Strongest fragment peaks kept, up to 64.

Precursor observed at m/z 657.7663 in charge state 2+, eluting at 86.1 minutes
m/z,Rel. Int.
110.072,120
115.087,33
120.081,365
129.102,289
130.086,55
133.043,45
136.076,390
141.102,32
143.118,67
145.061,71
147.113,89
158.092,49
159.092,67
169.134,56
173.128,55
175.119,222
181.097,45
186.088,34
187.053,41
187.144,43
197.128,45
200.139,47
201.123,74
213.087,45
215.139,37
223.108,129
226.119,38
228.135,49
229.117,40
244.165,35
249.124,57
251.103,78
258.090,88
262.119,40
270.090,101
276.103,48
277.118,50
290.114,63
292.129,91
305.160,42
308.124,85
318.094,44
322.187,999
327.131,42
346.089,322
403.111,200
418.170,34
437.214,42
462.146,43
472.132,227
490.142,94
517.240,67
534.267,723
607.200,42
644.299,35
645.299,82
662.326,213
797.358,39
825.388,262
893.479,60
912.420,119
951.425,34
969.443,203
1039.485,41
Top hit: C(pyrocam)AMGSYQPDFR, leaning, 70%; alternatively none of these, doubtful, 30%
Peaks accounted for: [(175.119, "y1"), (322.187, "y2"), (437.214, "y3"), (534.267, "y4"), (662.326, "y5"), (825.388, "y6"), (912.420, "y7"), (969.443, "y8"), (346.089, "b3"), (403.111, "b4"), (490.142, "b5"), (158.092, "y1-NH3"), (305.160, "y2-NH3"), (517.240, "y4-NH3"), (645.299, "y5-NH3"), (951.425, "y8-H2O"), (472.132, "b5-H2O"), (187.053, "a2"), (318.094, "a3"), (462.146, "a5"), (145.061, "internal-GS"), (213.087, "internal-PD"), (223.108, "internal-SY-CO"), (226.119, "internal-QP"), (251.103, "internal-SY"), (258.090, "internal-MGS-H2O"), (276.103, "internal-MGS"), (290.114, "internal-GSY-H2O"), (292.129, "internal-YQ"), (308.124, "internal-GSY"), (120.081, "imm. F"), (136.076, "imm. Y")]

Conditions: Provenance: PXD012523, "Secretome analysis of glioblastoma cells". The biological source of the sample is Homo sapiens. Experimental condition: strain: LN308 glioblastoma cell line; material: conditioned medium (secretome); medium: serum-free DMEM; extract: ethanol-precipitated proteins, tryptic digest. Proteolysis: trypsin. Mass spectrometer Q Exactive, fragmentation HCD.